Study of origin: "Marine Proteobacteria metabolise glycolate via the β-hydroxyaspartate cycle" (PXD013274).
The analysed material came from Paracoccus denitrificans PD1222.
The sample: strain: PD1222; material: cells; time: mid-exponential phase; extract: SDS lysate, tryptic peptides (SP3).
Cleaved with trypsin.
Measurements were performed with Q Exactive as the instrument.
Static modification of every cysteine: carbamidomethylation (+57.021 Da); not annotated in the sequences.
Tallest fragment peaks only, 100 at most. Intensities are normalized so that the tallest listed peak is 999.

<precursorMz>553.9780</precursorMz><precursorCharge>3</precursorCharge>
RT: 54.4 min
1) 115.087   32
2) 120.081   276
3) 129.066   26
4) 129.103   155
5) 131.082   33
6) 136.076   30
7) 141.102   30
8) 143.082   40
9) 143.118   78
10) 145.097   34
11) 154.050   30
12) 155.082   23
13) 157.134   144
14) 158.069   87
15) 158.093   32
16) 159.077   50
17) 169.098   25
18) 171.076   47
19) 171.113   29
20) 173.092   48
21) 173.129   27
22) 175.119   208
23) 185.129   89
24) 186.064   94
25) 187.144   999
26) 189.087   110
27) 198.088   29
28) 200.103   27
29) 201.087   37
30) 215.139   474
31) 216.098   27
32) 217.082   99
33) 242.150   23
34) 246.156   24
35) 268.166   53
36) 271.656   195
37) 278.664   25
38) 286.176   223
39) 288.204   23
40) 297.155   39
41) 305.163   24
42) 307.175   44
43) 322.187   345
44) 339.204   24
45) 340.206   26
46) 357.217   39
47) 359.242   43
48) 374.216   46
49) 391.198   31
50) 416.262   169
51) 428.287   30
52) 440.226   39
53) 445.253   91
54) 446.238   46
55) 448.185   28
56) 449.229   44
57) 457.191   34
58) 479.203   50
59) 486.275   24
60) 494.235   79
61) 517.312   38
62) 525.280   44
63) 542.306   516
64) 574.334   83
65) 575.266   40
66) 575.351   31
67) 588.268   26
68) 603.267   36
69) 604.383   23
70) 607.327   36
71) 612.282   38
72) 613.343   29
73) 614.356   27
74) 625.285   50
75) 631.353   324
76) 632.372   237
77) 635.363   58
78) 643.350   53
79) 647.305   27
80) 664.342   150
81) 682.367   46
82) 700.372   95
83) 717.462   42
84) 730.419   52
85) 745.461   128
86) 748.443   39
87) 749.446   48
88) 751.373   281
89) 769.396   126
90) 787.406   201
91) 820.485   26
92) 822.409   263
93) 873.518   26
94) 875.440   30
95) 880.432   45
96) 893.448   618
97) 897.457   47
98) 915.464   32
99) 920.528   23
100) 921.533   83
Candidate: KLSVFGIQSGTPAQAR
Est. probability: 99%
PTMs: none
Chemical formula: C73H122N22O22
Calculated mass: 1658.9104 Da
Mass error: +1.1 ppm
Explained intensity: 29%
Bond coverage: 12 of 15
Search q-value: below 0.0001
Neutral mass: 1658.912 Da
Residues the ladder does not order: K1-V4
Labelled peaks:
- immonium F, 120.081
- y1-NH3, 158.093
- y1, 175.119
- y2, 246.156
- y5++, 271.656
- internal-PAQ, 297.155
- y3, 374.216
- internal-SVFG, 391.198
- b4, 428.287
- y4, 445.253
- internal-FGIQ, 446.238
- y9-H2O++, 449.229
- y5-NH3, 525.280
- y5, 542.306
- b5, 575.351
- a6, 604.383
- b6, 632.372
- y6, 643.350
- y7-H2O, 682.367
- y7, 700.372
- a7, 717.462
- b7, 745.461
- y8-H2O, 769.396
- y8, 787.406
- b8, 873.518
- y9-H2O, 897.457
- y9, 915.464
Apparently also in the isolation window: TLAASGIGDFR/2 at m/z 554.29, with b2 215.139, b3 286.176, y2 322.187, y4 494.235, b7 614.356, y6 664.342, y7 751.373, y8 822.409, y9 893.448